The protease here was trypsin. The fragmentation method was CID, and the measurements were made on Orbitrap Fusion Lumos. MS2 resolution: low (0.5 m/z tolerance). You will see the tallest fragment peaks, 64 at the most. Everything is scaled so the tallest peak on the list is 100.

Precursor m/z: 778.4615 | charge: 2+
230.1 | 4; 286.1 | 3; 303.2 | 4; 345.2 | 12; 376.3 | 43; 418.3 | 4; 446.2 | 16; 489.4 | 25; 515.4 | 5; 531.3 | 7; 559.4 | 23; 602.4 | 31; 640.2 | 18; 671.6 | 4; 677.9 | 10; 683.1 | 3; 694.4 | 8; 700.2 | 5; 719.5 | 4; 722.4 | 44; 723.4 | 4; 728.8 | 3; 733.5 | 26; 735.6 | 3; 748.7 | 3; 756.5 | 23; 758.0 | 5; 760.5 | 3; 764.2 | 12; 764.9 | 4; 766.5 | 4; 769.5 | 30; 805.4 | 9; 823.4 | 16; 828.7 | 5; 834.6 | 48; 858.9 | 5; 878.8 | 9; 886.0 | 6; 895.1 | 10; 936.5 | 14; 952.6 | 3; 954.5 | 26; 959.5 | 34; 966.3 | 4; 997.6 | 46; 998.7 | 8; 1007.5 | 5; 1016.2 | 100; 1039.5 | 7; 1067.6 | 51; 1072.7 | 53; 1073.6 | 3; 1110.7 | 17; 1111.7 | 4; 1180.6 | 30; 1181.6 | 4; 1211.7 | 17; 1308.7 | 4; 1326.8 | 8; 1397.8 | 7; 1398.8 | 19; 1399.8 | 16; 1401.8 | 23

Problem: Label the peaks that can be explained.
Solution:
b1+: 345.2
y1+: 376.3
a2+: 418.3
b2+: 446.2
y2+: 489.4
a3+: 531.3
b3+: 559.4
y3+: 602.4
a4+: 694.4
b4+: 722.4
b4+ isotope: 723.4
y4+: 733.5
parent-H2O++: 769.5
b5-H2O+: 805.4
b5+: 823.4
y5+: 834.6
b6-H2O+: 936.5
b6+: 954.5
y6+: 997.6
y6+ isotope: 998.7
a7+: 1039.5
b7+: 1067.6
y7+: 1110.7
y7+ isotope: 1111.7
b8+: 1180.6
b8+ isotope: 1181.6
y8+: 1211.7

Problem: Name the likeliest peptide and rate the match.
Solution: [TMT6plex]-DTLYTMLIK[TMT6plex], probability 0.99

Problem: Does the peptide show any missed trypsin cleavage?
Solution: The peptide contains none.

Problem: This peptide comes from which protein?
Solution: Tumor necrosis factor receptor superfamily member 10B (TNFRSF10B, O14763), residues 380 to 388.

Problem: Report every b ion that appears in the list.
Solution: b1, b2, b3, b4, b5, b6, b7 and b8.